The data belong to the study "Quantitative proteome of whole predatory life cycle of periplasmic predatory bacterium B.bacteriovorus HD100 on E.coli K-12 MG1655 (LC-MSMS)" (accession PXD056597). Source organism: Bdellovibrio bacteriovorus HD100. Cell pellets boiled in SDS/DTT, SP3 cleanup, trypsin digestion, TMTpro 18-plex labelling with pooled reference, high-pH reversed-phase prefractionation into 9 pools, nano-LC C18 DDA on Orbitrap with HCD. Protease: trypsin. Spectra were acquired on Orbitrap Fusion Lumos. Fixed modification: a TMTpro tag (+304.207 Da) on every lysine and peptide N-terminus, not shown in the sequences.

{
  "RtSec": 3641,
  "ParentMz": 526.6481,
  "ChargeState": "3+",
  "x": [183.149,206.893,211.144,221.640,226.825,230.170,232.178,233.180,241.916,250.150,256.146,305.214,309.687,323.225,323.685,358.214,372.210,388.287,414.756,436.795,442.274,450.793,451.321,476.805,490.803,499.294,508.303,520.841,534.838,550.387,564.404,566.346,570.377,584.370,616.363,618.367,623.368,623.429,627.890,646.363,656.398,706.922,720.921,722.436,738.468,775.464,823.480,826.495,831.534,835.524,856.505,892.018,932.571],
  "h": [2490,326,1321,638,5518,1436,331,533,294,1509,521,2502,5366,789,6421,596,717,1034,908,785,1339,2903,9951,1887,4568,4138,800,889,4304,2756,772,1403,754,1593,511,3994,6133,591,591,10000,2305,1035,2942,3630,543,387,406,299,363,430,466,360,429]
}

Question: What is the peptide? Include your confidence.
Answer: HGFPIVGDK, 99%

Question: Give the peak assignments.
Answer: internal PI-CO (183.15), internal PI (211.14), b1++ (221.64), b2++ (250.15), whole tag (305.21), b3++ (323.69), internal FPI (358.21), b4++ (372.21), b1 (442.27), y1 (451.32), b2 (499.29), y2 (566.35), a3 (618.37), y3 (623.37), b3 (646.36), y4 (722.44), y5 (835.52), b5 (856.51), y6 (932.57)

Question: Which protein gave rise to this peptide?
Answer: Putative pseudouridine synthase (rluA, Q6MN39), residues 175 to 183.

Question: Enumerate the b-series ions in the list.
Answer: b1, b2, b3, b4 and b5.

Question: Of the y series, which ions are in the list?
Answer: y1, y2, y3, y4, y5 and y6.